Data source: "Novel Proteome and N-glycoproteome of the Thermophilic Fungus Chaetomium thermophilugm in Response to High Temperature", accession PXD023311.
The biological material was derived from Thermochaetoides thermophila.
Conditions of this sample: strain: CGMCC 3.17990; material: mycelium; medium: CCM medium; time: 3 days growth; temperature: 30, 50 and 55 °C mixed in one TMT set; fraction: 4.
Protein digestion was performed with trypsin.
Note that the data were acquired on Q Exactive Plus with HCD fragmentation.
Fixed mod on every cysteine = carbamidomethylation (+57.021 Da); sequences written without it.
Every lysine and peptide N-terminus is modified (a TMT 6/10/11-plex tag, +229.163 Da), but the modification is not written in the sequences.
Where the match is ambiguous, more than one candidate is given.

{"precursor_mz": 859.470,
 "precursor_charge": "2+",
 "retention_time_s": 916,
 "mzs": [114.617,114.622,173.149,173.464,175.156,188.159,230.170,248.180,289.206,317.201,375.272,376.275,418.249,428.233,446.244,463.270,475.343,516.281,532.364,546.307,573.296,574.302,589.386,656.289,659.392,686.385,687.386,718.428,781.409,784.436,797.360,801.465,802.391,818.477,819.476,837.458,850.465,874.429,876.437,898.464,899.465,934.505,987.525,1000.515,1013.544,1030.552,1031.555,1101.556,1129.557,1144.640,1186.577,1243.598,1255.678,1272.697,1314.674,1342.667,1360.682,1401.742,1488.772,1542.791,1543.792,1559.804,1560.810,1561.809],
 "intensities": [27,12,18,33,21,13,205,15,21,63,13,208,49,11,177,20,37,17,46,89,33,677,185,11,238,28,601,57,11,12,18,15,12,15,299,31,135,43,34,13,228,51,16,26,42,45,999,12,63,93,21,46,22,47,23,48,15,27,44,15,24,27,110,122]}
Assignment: SEQIPDTEGGVK (confidence 99%)
PTMs: only the fixed ones
Chemical formula: C68[13C]8H126N16[15N]2O26
Monoisotopic mass: 1716.9300 Da
Matched intensity: 85%
Bond coverage: 11 of 11
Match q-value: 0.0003
Organism: Chaetomium thermophilum
Residues whose order the peaks leave open: none
Marked peaks: y1 at 376.275; y2 at 475.343; y3 at 532.364; y4 at 589.386; y5 at 718.428; y6 at 819.476; y7 at 934.505; y8 at 1031.555; y8++ at 516.281; y9 at 1144.640; y10 at 1272.697; y11 at 1401.742; b1 at 317.201; b2 at 446.244; b3 at 574.302; b4 at 687.386; b5 at 784.436; b6 at 899.465; b7 at 1000.515; b8 at 1129.557; b9 at 1186.577; b10 at 1243.598; b11 at 1342.667; y6-H2O at 801.465; y8-H2O at 1013.544; y10-NH3 at 1255.678; b2-H2O at 428.233; a1 at 289.206; a2 at 418.249; a3 at 546.307; a4 at 659.392; a8 at 1101.556; a11 at 1314.674; prec-H2O++ at 850.465; cleaved tag at 230.170